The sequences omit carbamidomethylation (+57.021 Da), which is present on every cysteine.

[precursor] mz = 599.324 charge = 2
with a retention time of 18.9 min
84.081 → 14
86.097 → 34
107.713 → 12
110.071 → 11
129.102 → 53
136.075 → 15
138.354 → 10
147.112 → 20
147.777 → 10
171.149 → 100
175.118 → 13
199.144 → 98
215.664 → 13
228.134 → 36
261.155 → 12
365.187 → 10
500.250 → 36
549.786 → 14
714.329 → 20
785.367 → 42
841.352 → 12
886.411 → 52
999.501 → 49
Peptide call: VVLTAGHCVNK
Estimated confidence: 99%
Close rivals: none in contention
Mods: only the fixed ones | Theoretical neutral mass: 1196.6336 Da | Source protein: Phenoloxidase-activating factor 2 (100114842, A0A7M6ULQ6) | Neutral mass: 1196.633 Da | Residues whose order the peaks leave open: G6-V9
Labelled peaks:
- immonium K-NH3, 84.081
- immonium L/I, 86.097
- immonium H, 110.071
- y_1-H2O, 129.102
- y_1, 147.112
- a_2, 171.149
- b_2, 199.144
- y_2, 261.155
- y_9++, 500.250
- y_10++, 549.786
- y_6, 714.329
- y_7, 785.367
- y_8, 886.411
- y_9, 999.501

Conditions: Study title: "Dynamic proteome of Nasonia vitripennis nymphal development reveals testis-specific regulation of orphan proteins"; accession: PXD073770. organism=Nasonia vitripennis. The proteins were cleaved with trypsin. Instrument = Q Exactive HF.